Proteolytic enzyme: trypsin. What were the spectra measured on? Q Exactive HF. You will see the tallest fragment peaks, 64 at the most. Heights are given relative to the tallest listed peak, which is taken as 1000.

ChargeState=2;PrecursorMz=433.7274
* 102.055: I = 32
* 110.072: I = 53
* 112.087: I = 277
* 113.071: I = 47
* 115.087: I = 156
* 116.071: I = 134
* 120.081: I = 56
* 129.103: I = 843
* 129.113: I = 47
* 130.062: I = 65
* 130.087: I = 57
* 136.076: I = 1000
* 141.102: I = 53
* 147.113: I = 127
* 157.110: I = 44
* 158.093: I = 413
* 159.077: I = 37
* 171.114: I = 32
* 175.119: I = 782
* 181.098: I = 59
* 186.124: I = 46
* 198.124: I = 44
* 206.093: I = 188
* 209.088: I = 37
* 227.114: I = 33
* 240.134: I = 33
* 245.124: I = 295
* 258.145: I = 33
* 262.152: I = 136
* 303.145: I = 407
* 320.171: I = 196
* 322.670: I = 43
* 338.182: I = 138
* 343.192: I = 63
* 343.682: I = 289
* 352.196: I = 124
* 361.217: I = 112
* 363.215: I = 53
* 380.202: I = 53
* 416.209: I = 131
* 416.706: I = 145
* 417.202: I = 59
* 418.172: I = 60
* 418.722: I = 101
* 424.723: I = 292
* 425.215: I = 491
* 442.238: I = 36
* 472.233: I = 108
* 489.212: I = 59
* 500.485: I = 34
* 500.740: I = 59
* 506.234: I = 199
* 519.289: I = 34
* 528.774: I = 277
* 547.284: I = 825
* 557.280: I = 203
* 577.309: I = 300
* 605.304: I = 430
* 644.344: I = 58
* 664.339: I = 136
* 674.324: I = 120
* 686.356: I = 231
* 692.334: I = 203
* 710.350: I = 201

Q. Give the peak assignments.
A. y1 +R (175.12); y2 +S (262.15); y3 +V (361.22); y5 +DA (547.28); y6^2 +R (352.20); b2 +YR (320.17); b4 +DA (506.23); b5 +V (605.30); b6 +S (692.33); y1-H2O (157.11); y1-NH3 (158.09); y2-NH3 (245.12); y6-NH3 (686.36); y6-H2O^2 (343.19); y6-NH3^2 (343.68); b2-NH3 (303.15); b3-NH3 (418.17); b4-NH3 (489.21); b6-H2O (674.32); a5 (577.31); a6 (664.34); precursor-H2O^2 (424.72); precursor-NH3^2 (425.22); int AV (171.11); int AVS-H2O (240.13); int AVS (258.15); int RDAV (442.24); imm. R-NH3 (112.09); imm. R (129.11); imm. Y (136.08)

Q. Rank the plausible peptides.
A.
1. YRDAVSR (confidence 0.90)

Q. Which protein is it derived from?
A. Tetratricopeptide repeat protein 9C (TTC9C, Q8N5M4), residues 24 to 30.